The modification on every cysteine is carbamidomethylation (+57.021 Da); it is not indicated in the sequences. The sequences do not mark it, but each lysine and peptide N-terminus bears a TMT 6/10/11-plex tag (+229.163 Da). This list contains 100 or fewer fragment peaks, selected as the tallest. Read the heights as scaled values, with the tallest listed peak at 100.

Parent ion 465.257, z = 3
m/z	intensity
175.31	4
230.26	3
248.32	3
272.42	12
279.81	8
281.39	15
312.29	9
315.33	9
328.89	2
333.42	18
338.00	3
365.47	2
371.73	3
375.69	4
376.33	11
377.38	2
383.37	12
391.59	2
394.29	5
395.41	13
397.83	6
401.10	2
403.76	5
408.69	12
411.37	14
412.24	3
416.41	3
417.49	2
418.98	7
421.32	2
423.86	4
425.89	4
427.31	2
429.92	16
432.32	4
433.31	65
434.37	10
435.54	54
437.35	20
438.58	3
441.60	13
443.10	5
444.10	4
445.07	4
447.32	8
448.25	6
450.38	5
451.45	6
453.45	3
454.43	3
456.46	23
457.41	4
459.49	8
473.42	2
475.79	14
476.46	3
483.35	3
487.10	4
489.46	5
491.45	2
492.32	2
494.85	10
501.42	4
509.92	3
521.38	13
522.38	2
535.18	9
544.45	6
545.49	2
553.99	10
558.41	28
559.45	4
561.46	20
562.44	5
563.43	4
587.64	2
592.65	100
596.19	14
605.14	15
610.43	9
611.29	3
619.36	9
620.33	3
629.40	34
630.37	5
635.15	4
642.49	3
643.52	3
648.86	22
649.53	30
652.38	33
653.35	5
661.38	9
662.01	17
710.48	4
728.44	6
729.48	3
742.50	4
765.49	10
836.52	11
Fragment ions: 279.81 is y4^2, 312.29 is y2, 315.33 is y5^2, 383.37 is b4^2, 411.37 is y3, 412.24 is y3 13C, 437.35 is y7^2, 521.38 is b2, 522.38 is b2 13C, 558.41 is y4, 559.45 is y4 13C, 610.43 is b8^2, 629.40 is y5, 630.37 is y5 13C, 652.38 is b3, 653.35 is b3 13C, 742.50 is y6, 765.49 is b4, 836.52 is b5
Top hit: YQMLAFVHR
Probability: 0.99
PTMs: only the fixed ones; Molecular formula: C62[13C]4H101N16[15N]O14S

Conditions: Source species: Homo sapiens. enzyme=trypsin. MS2 spectra: CID, acquired on Orbitrap Fusion Lumos. Fragment m/z values are accurate only to about 0.5.